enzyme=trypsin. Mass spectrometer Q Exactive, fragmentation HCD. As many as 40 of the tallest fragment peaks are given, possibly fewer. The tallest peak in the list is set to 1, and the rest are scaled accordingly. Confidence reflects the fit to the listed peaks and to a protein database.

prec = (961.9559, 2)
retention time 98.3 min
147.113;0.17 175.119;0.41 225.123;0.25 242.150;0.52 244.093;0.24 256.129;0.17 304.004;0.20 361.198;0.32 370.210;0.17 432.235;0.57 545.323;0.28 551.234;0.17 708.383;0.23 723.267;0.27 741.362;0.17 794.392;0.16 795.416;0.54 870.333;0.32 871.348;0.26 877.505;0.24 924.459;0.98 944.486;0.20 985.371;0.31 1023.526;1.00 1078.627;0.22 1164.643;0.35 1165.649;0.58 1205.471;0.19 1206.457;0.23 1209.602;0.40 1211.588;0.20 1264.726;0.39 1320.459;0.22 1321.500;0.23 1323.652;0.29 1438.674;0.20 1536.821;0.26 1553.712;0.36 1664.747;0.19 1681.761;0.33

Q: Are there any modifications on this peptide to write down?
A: No, none.

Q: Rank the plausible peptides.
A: LQQDDNWVESYLAWR
Certainty: near certain
Other contenders: none found

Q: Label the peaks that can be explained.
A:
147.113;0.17[?] 175.119;0.41[y1] 225.123;0.25[b2-NH3] 242.150;0.52[b2] 244.093;0.24[internal QD] 256.129;0.17[?] 304.004;0.20[?] 361.198;0.32[y2] 370.210;0.17[b3] 432.235;0.57[y3] 545.323;0.28[y4] 551.234;0.17[?] 708.383;0.23[y5] 723.267;0.27[?] 741.362;0.17[?] 794.392;0.16[?] 795.416;0.54[y6] 870.333;0.32[?] 871.348;0.26[?] 877.505;0.24[?] 924.459;0.98[y7] 944.486;0.20[?] 985.371;0.31[?] 1023.526;1.00[y8] 1078.627;0.22[?] 1164.643;0.35[?] 1165.649;0.58[?] 1205.471;0.19[?] 1206.457;0.23[?] 1209.602;0.40[y9] 1211.588;0.20[?] 1264.726;0.39[?] 1320.459;0.22[?] 1321.500;0.23[?] 1323.652;0.29[y10] 1438.674;0.20[y11] 1536.821;0.26[?] 1553.712;0.36[y12] 1664.747;0.19[y13-NH3] 1681.761;0.33[y13]

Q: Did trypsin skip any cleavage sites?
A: Missed sites: 0.